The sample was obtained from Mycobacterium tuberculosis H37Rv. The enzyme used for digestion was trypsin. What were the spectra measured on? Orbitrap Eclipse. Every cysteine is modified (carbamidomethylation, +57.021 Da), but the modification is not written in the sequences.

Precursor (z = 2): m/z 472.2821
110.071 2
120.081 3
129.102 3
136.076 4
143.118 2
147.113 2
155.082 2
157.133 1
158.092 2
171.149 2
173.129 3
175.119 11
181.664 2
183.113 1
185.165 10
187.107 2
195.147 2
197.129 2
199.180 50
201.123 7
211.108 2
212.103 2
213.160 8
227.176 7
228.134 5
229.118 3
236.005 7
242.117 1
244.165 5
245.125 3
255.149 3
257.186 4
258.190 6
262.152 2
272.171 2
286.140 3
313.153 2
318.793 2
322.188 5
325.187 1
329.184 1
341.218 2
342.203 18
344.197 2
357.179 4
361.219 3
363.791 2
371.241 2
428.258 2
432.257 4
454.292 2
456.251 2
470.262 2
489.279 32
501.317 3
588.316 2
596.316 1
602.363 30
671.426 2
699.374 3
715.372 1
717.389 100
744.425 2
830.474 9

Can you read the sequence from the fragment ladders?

Precursor m/z 472.2821 at 2+ works out to 942.550 Da neutral mass.

y series (read from the C-terminus; start 19.018, water plus a proton):
y1 175.119: +156.101 = R
y2 262.152: +87.033 = S
y3 361.219: +99.067 = V
y4 432.257: +71.038 = A
y5 489.279: +57.022 = G
y6 602.363: +113.084 = L/I
y7 717.389: +115.026 = D
y8 830.474: +113.085 = L/I
Last y -> MH+ (whole peptide): 113.08 = L/I

Reading the b ions from the N-terminus, with a proton (1.007) as the start:
b2 227.176: +226.169 = tentatively L/I + L/I
b3 342.203: +115.027 = D

The peptide matched here is LIDLGAVSR; its mass is calculated as 942.550 Da. Note that the steps do not separate L from I.

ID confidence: high, 99%
Peak assignments:
y1-NH3: 158.092
y1: 175.119
int(VS): 187.107
a2: 199.180
int(ID-CO): 201.123
b2: 227.176
int(GAV): 228.134
int(ID): 229.118
y2-NH3: 245.125
y2: 262.152
int(DLG): 286.140
int(LGAV): 341.218
b3: 342.203
y3-NH3: 344.197
int(DLGA): 357.179
y3: 361.219
y4: 432.257
y5: 489.279
y6: 602.363
y7-H2O: 699.374
y7: 717.389
y8: 830.474